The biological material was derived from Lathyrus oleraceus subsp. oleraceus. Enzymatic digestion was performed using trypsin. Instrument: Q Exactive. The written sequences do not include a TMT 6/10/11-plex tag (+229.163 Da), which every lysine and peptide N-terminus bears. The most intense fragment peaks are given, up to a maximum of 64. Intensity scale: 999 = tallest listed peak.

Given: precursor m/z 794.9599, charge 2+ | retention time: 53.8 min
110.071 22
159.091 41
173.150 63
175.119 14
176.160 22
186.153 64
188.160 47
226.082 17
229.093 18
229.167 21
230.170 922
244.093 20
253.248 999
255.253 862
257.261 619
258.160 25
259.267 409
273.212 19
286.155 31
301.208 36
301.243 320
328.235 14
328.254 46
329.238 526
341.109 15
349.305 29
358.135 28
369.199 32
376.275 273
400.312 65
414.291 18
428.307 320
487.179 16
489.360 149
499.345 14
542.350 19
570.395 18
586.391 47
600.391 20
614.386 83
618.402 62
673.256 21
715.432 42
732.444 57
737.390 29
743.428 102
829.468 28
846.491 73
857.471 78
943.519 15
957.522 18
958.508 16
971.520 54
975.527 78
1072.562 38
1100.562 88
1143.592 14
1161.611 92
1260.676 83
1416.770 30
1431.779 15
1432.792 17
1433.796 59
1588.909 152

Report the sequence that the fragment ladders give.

The precursor, m/z 794.9599 with charge state 2+, has neutral mass 1587.905 Da.

Beginning at water plus a proton (19.018), read the y ions from the C-terminus:
y1 376.275: +357.257 = K(+229.16)
y2 489.360: +113.085 = L/I
y3 618.402: +129.042 = E
y4 732.444: +114.042 = N
y5 846.491: +114.047 = N
y6 975.527: +129.036 = E
y7 1161.611: +186.084 = W
y8 1260.676: +99.065 = V
Step from the last y ion to MH+: 328.24 = V with the terminal +229.16

b ladder, read from the N-terminal end, beginning with a proton (1.007):
b1 329.238: +328.231 = V with the terminal +229.16
b2 428.307: +99.069 = V
b3 614.386: +186.079 = W
b4 743.428: +129.042 = E
b5 857.471: +114.043 = N
b6 971.520: +114.049 = N
b7 1100.562: +129.042 = E
Beyond the last b ion, up to the whole peptide (MH+, less water): 470.34 = possibly K(+229.16) + L/I

The peptide in the match is VVWENNELK, at 1587.903 Da by calculation. The mass differences alone cannot distinguish L from I.

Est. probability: 0.99
Ions assigned:
  230.17 intact tag
  329.24 b1
  301.24 a1
  428.31 b2
  376.28 y1
  1588.91 precursor
  489.36 y2
  743.43 b4
  1161.61 y7
  1100.56 b7
  614.39 b3
  1260.68 y8
  975.53 y6
  857.47 b5
  846.49 y5
  400.31 a2
  618.40 y3
  732.44 y4
  971.52 b6
  586.39 a3
  715.43 a4
  159.09 immonium W
  1072.56 a7
  829.47 y5-NH3
  358.14 internal ENN
  600.39 y3-H2O
  957.52 y6-H2O
  487.18 internal ENNE
  958.51 y6-NH3
  943.52 a6
  1143.59 y7-H2O